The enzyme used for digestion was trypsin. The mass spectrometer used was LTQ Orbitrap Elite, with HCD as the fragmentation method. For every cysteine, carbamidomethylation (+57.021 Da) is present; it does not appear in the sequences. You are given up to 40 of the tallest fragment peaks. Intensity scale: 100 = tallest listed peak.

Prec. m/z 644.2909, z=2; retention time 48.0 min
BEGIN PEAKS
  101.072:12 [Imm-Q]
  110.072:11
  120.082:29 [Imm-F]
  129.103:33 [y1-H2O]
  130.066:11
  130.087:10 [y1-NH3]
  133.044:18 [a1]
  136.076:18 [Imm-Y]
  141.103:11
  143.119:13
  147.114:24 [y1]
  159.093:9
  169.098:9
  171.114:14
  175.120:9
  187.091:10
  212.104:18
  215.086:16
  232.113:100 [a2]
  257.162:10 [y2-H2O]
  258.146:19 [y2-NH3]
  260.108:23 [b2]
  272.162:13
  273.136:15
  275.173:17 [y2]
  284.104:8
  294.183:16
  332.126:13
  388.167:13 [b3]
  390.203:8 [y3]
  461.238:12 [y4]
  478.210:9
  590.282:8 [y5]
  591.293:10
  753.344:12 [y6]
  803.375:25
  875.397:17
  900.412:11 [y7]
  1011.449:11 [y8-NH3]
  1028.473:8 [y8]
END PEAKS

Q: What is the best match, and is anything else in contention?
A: CVQFYEADQK, 99%

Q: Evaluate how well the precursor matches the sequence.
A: Theoretical m/z = 644.2873, thus error = +5.5 ppm.